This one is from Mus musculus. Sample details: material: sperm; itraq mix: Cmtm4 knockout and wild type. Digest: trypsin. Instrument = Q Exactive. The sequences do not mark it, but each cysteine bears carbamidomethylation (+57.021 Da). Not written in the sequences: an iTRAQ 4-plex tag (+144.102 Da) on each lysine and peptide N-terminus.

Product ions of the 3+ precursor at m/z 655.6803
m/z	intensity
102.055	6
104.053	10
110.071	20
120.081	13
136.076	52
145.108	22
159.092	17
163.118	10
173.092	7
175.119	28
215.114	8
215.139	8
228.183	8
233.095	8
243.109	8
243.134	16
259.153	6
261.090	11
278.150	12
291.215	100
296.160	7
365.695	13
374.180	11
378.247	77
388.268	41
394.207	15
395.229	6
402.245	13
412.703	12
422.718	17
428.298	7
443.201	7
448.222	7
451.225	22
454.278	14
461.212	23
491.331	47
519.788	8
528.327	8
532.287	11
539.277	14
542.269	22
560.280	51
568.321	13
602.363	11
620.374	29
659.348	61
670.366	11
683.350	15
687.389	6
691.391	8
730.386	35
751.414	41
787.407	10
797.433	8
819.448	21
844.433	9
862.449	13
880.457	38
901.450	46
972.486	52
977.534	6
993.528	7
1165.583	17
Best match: NDSVVAGGGAIEMELSK (99%)
Mods: only the fixed ones
Chemical formula: C77[13C]6H141N21[15N]2O29S
Calculated mass: 1964.0128 Da
Mass error: +3.2 ppm
Share of listed intensity explained: 62%
From protein: T-complex protein 1 subunit eta (Cct7, P80313)
Protein positions: 402-418
Neutral mass: 1964.019 Da
Residues the ladder does not order: none
Labelled peaks: 291.215 y(1), 378.247 y(2), 491.331 y(3), 620.374 y(4), 751.414 y(5), 880.457 y(6), 259.153 b(1), 374.180 b(2), 461.212 b(3), 560.280 b(4), 659.348 b(5), 730.386 b(6), 787.407 b(7), 844.433 b(8), 901.450 b(9), 972.486 b(10), 602.363 y(4)-H2O, 862.449 y(6)-H2O, 443.201 b(3)-H2O, 542.269 b(4)-H2O, 532.287 a(4), 215.139 internal IE-CO, 233.095 internal EM-CO, 243.109 internal AGGG, 243.134 internal IE, 261.090 internal EM, 102.055 imm. E, 104.053 imm. M, 145.108 tag ion